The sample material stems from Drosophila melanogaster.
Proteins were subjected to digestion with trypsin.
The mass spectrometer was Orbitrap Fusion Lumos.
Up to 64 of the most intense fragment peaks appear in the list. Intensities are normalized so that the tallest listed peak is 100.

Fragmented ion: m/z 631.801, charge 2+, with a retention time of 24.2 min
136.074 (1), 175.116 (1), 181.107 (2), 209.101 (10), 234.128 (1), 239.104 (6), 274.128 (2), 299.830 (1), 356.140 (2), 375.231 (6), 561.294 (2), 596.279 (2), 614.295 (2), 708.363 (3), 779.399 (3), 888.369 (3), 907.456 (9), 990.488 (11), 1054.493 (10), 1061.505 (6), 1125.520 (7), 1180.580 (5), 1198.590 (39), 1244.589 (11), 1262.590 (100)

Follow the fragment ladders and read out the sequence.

Precursor m/z 631.801 at 2+ works out to 1261.587 Da neutral mass.

Series: y; read from: C-terminus; start: water plus a proton (19.018):
y1 175.116: +156.098 = R
y3 375.231: +200.115 = possibly L/I + S, or T + V (order not shown)
y? 561.294: +186.063 = possibly W, or A + D, or E + G (order not shown)
y? 708.363: +147.069 = F
y? 779.399: +71.036 = A
y? 907.456: +128.057 = Q
y? 1054.493: +147.037 = M(+15.99)
y? 1125.520: +71.027 = A
Difference between MH+ and the last y ion: 137.07 = H

b series, N-terminal residue first, counted from a proton (1.007):
b2 209.101: +208.094 = possibly A + H (order not shown)
b3 356.140: +147.039 = M(+15.99)
b? 888.369: +532.229 = residues not identified by this step
Beyond the last b ion, up to the whole peptide (MH+, less water): 356.22 = residues not identified by this step

Putting the steps together: HAM(ox)QAF<gap 186.063><gap 200.115>R. This is not a full sequence.

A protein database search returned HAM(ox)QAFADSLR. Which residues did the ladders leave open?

The gap of 186.063 is AD, calculated 186.064.
The gap of 200.115 is SL, calculated 200.116.
The whole peptide comes to 1261.587 Da, against 1261.587 measured.

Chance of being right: 99%
Explained peaks: 175.116 -> y1+; 181.107 -> a2+; 209.101 -> b2+; 356.140 -> b3+; 375.231 -> y3+; 561.294 -> y5+; 708.363 -> y6+; 779.399 -> y7+; 888.369 -> b8+; 907.456 -> y8+; 990.488 -> y9-CH4SO+; 1054.493 -> y9+; 1125.520 -> y10+; 1262.590 -> prec+